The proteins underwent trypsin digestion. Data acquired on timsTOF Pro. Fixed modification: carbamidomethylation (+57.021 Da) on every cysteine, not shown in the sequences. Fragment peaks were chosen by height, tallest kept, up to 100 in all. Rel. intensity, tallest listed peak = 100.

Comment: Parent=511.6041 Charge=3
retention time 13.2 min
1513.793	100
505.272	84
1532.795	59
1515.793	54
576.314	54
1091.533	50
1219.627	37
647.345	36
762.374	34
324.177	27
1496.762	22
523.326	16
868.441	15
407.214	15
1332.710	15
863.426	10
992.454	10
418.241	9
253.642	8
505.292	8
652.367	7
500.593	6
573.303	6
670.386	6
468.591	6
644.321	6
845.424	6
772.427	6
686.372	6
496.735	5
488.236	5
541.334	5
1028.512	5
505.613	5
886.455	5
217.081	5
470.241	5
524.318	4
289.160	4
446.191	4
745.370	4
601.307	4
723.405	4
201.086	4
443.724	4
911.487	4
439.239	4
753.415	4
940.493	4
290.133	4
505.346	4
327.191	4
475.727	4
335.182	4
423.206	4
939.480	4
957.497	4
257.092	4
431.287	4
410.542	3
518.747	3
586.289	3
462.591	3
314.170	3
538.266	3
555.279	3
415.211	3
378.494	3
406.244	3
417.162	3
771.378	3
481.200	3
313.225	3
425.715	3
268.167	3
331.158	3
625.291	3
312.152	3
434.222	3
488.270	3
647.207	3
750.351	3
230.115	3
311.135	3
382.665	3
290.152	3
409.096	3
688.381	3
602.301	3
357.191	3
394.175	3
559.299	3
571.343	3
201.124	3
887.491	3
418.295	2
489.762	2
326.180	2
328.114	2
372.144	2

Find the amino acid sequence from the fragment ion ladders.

With a charge of 3+, the precursor at m/z 511.6041 amounts to 1531.790 Da as a neutral molecule.

y series read C-terminus first; origin at water plus a proton (19.018):
y ion 418.241: +399.223 = a gap (residues unknown)
y ion 505.272: +87.031 = S
y ion 576.314: +71.042 = A
y ion 647.345: +71.031 = A
y ion 762.374: +115.029 = D
y ion 863.426: +101.052 = T
y ion 992.454: +129.028 = E
y ion 1091.533: +99.079 = V
y ion 1219.627: +128.094 = K
y ion 1332.710: +113.083 = L/I
Going from the last y ion to the whole peptide (MH+): 200.09 = tentatively A + E, order unknown

b ladder, read from the N-terminal end, beginning with a proton (1.007):
b2 201.086: +200.079 = tentatively A + E, order unknown
b3 314.170: +113.084 = L/I
b5 541.334: +227.164 = tentatively K + V, order unknown
b6 670.386: +129.052 = E
b8 886.455: +216.069 = tentatively D + T, or E + S, order unknown
b9 957.497: +71.042 = A

Reading, N- to C-terminus: [200.079]LKVETDAAS[399.223] (unresolved stretches are given as masses). L = Leu or Ile.

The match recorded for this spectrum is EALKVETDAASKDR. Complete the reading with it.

Gap 200.079 -> EA (200.080)
Gap 399.223 -> KDR (399.223)
Calculated mass 1531.784 Da; observed 1531.790 Da.

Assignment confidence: almost certain
Fragment assignments:
  418.241 y3
  505.272 y4
  576.314 y5
  647.345 y6
  324.177 y6^2
  762.374 y7
  863.426 y8
  992.454 y9
  496.735 y9^2
  1091.533 y10
  1219.627 y11
  407.214 y11^3
  1332.710 y12
  468.591 y13^3
  201.086 b2
  314.170 b3
  541.334 b5
  670.386 b6
  886.455 b8
  443.724 b8^2
  957.497 b9
  1028.512 b10
  845.424 y8-18
  423.206 y8-18^2
  601.307 y11-18^2
  523.326 b5-18
  652.367 b6-18
  753.415 b7-18
  868.441 b8-18
  939.480 b9-18
  470.241 b9-18^2
  1532.795 p
  217.081 internal TD
  230.115 internal AAS
  313.225 internal ALK
  331.158 internal SKD
  417.162 internal ETDA